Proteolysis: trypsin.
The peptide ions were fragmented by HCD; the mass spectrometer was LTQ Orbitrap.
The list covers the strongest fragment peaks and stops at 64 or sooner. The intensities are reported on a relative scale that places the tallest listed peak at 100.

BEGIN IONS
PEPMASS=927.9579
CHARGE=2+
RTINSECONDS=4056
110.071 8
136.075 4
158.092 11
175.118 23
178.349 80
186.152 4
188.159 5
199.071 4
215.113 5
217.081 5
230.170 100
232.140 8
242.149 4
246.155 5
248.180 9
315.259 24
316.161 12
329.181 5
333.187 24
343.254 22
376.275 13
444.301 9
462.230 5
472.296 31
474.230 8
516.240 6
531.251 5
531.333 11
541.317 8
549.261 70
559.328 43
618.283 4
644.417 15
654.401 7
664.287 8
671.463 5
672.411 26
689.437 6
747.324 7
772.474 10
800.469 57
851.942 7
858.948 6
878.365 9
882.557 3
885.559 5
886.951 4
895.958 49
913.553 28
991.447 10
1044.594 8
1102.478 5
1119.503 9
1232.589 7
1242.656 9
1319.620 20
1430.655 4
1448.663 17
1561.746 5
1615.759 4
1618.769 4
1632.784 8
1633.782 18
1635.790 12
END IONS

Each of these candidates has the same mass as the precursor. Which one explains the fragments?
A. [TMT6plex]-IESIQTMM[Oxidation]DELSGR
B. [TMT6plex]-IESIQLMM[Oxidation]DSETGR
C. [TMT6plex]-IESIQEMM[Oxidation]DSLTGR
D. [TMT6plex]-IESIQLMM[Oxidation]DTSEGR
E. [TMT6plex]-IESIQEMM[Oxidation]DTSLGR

The answer is B, [TMT6plex]-IESIQLMM[Oxidation]DSETGR. How many b and y ions match? 7 for A, 13 for B, 8 for C, 11 for D and 7 for E.

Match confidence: fairly high
Not ruled out: [TMT6plex]-IESIQLM[Oxidation]MDSETGR - very low
Peaks accounted for for the leading candidate:
158.092: y1-NH3
175.118: y1
199.071: int(ES-H2O)
215.113: y2-NH3
217.081: int(ES)
230.170: tag ion
232.140: y2
242.149: int(IQ)
315.259: a1
316.161: y3-NH3
329.181: int(SIQ)
333.187: y3
343.254: b1
444.301: a2
462.230: y4
472.296: b2
531.251: y5-H2O
531.333: a3
541.317: b3-H2O
549.261: y5
559.328: b3
644.417: a4
654.401: b4-H2O
664.287: y6
672.411: b4
747.324: y7-CH4SO
772.474: a5
800.469: b5
878.365: y8-CH4SO
885.559: a6
895.958: precursor-CH4SO(2+)
913.553: b6
991.447: y9-CH4SO
1044.594: b7
1119.503: y10-CH4SO
1232.589: y11-CH4SO
1242.656: b9-CH4SO
1319.620: y12-CH4SO
1448.663: y13-CH4SO